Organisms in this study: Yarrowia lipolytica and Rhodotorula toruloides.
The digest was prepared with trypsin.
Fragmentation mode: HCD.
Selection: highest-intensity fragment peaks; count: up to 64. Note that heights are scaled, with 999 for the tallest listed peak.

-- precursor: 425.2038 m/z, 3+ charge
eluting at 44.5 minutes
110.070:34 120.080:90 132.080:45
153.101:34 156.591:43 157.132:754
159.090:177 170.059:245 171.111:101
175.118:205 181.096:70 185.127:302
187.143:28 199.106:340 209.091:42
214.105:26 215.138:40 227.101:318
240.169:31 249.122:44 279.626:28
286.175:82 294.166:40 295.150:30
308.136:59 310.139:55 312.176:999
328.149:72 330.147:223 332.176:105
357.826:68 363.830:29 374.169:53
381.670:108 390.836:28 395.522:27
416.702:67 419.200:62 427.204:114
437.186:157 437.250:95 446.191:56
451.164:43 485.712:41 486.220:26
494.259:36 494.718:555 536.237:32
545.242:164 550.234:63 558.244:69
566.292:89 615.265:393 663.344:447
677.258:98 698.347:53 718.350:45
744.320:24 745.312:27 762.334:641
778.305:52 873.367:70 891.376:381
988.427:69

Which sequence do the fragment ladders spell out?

The precursor's neutral mass is 1272.590 Da, given m/z 425.2038 and charge 3+.

Stepping through the y ions from the C-terminus, beginning from water plus a proton (19.018):
y1 175.118: +156.100 = R
y2 312.176: +137.058 = H
y3 427.204: +115.028 = D
y4 558.244: +131.040 = M
y5 615.265: +57.021 = G
y6 762.334: +147.069 = F
y7 891.376: +129.042 = E
y8 988.427: +97.051 = P
Subtracting the last y ion from MH+: 285.17 = an unresolved gap

b ions: N-terminus first, starting mass one proton (1.007):
b2 185.127: +184.120 = a gap that could be A + L/I
b3 286.175: +101.048 = T

Putting the steps together: [gap 184.120]TPEFGMDHR. This is not a full sequence.

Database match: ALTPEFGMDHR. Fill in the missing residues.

AL accounts for the 184.120 gap (calc. 184.121).
The peptide's calculated mass is 1272.592 Da.

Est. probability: 99%
Assigned peaks: 175.118 [y1]; 312.176 [y2]; 156.591 [y2++]; 427.204 [y3]; 214.105 [y3++]; 558.244 [y4]; 279.626 [y4++]; 615.265 [y5]; 308.136 [y5++]; 762.334 [y6]; 381.670 [y6++]; 891.376 [y7]; 446.191 [y7++]; 988.427 [y8]; 494.718 [y8++]; 330.147 [y8+++]; 545.242 [y9++]; 363.830 [y9+++]; 185.127 [b2]; 286.175 [b3]; 294.166 [y2-H2O]; 295.150 [y2-NH3]; 744.320 [y6-H2O]; 745.312 [y6-NH3]; 873.367 [y7-H2O]; 437.186 [y7-H2O++]; 485.712 [y8-H2O++]; 536.237 [y9-H2O++]; 494.259 [b5-H2O]; 698.347 [b7-H2O]; 157.132 [a2]; 419.200 [precursor-H2O+++]; 171.111 [internal-TP-CO]; 181.096 [internal-TP-H2O]; 187.143 [internal-LT-CO]; 199.106 [internal-TP]; 209.091 [internal-PE-H2O]; 215.138 [internal-LT]; 227.101 [internal-PE]; 310.139 [internal-TPE-H2O]; 328.149 [internal-TPE]; 374.169 [internal-PEF]; 451.164 [internal-FGMD]; 677.258 [internal-PEFGMD]; 110.070 [immonium H]; 120.080 [immonium F]